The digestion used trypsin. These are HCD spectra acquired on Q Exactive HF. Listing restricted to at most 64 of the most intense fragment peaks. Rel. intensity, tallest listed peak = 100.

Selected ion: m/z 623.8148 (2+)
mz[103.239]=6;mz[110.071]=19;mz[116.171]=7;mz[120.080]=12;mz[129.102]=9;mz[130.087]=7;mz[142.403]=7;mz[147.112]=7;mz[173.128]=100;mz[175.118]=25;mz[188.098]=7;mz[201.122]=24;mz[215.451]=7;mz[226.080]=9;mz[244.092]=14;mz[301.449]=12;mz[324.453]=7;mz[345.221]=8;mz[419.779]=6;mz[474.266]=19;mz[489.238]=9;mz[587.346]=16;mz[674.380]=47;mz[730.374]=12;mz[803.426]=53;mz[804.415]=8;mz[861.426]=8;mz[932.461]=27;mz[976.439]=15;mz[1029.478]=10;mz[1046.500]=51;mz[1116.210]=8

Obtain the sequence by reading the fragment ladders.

A neutral mass of 1245.615 Da follows from the precursor at m/z 623.8148 with charge 2+.

Series: y; read from: C-terminus; start: water plus a proton (19.018):
y1 175.118: +156.100 = R
y3 345.221: +170.103 = perhaps A + V, or G + L/I (order unknown)
y4 474.266: +129.045 = E
y5 587.346: +113.080 = L/I
y6 674.380: +87.034 = S
y7 803.426: +129.046 = E
y8 932.461: +129.035 = E
y9 1046.500: +114.039 = N
Step from the final y ion to the whole peptide (MH+): 200.12 = perhaps L/I + S, or T + V (order unknown)

Result: (200.12 Da)NEESLE(170.103 Da)R, incomplete where a mass is shown. Each L may be isoleucine.

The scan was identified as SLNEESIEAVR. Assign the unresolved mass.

200.12 = SL (calculated 200.116)
170.103 = AV (calculated 170.106)
Peptide mass: 1245.620 Da (calculated).

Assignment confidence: very strong, 99%
Peak identities:
- y1, 175.118
- y3, 345.221
- y4, 474.266
- y5, 587.346
- y6, 674.380
- y7, 803.426
- y8, 932.461
- y9, 1046.500
- b2, 201.122
- y9-NH3, 1029.478
- a2, 173.128
- int(NE-H2O), 226.080
- int(NE), 244.092